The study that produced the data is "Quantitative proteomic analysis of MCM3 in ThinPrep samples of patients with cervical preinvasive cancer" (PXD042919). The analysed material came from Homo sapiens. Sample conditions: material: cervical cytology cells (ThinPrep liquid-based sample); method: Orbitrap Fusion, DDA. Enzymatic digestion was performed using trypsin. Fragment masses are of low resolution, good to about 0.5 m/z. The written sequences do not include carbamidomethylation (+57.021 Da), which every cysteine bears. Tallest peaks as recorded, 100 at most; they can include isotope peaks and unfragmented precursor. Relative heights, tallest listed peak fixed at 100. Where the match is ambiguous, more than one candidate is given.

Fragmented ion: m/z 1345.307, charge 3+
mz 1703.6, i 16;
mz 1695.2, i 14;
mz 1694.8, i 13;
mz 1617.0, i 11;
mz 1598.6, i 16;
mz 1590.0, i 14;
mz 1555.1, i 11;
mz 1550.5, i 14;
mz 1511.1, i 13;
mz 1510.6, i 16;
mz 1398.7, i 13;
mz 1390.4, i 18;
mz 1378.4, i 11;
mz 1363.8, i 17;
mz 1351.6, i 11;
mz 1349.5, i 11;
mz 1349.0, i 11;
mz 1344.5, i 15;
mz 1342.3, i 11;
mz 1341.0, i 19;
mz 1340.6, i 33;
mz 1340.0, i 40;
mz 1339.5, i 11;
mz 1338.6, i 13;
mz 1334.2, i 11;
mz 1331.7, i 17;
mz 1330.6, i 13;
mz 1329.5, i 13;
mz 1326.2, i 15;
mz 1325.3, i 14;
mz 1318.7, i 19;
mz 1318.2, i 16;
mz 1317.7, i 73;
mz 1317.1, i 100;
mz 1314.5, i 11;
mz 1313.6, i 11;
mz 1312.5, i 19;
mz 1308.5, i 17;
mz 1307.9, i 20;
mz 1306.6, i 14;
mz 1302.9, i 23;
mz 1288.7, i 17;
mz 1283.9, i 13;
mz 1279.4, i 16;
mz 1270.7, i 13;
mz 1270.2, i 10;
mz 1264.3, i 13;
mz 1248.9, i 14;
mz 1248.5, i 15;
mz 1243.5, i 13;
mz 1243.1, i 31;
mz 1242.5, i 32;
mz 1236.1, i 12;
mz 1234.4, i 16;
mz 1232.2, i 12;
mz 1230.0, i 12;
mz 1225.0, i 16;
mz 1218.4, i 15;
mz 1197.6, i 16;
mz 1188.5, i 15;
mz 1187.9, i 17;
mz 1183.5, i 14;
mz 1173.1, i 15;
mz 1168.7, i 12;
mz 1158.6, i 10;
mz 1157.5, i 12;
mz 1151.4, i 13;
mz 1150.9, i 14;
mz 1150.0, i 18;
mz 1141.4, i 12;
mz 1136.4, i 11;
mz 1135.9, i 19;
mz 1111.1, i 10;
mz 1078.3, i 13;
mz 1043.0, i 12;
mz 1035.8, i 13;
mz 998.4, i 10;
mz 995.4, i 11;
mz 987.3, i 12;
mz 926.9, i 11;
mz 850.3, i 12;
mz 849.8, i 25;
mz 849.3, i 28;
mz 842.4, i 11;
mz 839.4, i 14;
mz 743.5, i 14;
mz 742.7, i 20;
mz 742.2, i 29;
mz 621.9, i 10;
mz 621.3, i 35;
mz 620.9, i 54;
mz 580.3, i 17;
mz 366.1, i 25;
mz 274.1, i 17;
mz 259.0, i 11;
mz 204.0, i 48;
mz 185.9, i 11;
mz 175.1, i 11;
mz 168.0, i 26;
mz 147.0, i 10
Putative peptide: AMAGLGQPLPQEELDAMIREADVDQDGRVNYEEFAR - probable
Molecular formula: C171H269N49O60S2
Theoretical neutral mass: 4032.8946 Da
From protein: Calmodulin-like protein 5 (CALML5, Q9NZT1)
Taxon: Homo sapiens
Neutral mass: 4032.899 Da
Annotation:
175.1: y1 or a2
274.1: b3
620.9: y10(2+)
839.4: b9
1183.5: y9
1242.5: y21(2+)
1338.6: y11-17
1340.0: b25(2+)
1598.6: y13
1703.6: y29(2+)